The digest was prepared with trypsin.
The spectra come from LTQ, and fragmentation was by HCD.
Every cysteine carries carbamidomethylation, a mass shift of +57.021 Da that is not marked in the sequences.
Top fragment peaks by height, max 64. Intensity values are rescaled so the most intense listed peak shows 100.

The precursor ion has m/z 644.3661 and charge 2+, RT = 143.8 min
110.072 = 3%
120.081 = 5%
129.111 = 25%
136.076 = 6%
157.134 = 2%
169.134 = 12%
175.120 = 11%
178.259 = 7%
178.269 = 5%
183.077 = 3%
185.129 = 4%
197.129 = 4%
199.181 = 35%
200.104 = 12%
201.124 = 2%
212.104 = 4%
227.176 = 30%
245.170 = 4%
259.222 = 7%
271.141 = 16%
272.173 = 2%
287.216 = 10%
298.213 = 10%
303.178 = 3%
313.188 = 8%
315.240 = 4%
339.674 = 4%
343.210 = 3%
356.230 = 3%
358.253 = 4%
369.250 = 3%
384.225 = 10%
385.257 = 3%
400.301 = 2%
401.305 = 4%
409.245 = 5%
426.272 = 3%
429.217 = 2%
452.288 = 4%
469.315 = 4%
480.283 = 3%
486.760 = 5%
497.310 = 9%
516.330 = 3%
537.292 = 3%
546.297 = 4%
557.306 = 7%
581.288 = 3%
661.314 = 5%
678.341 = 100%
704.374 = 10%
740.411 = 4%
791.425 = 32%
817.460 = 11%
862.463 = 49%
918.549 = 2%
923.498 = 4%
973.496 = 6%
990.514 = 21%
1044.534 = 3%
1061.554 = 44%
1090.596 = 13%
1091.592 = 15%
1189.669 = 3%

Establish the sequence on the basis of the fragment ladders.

Precursor m/z = 644.3661, charge = 2+, neutral mass = 1286.718 Da.

Beginning at water plus a proton (19.018), read the y ions from the C-terminus:
y1 175.120: +156.102 = R
y2 303.178: +128.058 = Q
y4 581.288: +278.110 = tentatively D + Y, or F + M, order unknown
y5 678.341: +97.053 = P
y6 791.425: +113.084 = L/I
y7 862.463: +71.038 = A
y8 990.514: +128.051 = Q
y9 1061.554: +71.040 = A
What remains between the final y ion and the whole peptide (MH+)? 226.17 = a gap consistent with L/I + L/I

The b-ion series, read from the N-terminus, with a start of 1.007 (one proton):
b2 227.176: +226.169 = a gap consistent with L/I + L/I
b3 298.213: +71.037 = A
b4 426.272: +128.059 = Q
b5 497.310: +71.038 = A

From these steps alone: {226.169}AQALP{278.110}QR. Leu and Ile weigh the same, so both are written L.

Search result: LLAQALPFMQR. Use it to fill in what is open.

Gap 226.169 -> LL (226.168)
Gap 278.110 -> FM (278.109)
Its calculated mass is 1286.717 Da, and the precursor gives 1286.718.

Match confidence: 0.99
Annotation:
120.081,F immonium
157.134,int LA-CO
175.120,y1
185.129,int LA
199.181,a2
200.104,int AQ
227.176,b2
271.141,int AQA
298.213,b3
303.178,y2
313.188,int LAQ
339.674,y5(2+)
384.225,int LAQA
409.245,b4-NH3
426.272,b4
469.315,a5
480.283,b5-NH3
497.310,b5
581.288,y4
661.314,y5-NH3
678.341,y5
791.425,y6
862.463,y7
973.496,y8-NH3
990.514,y8
1044.534,y9-NH3
1061.554,y9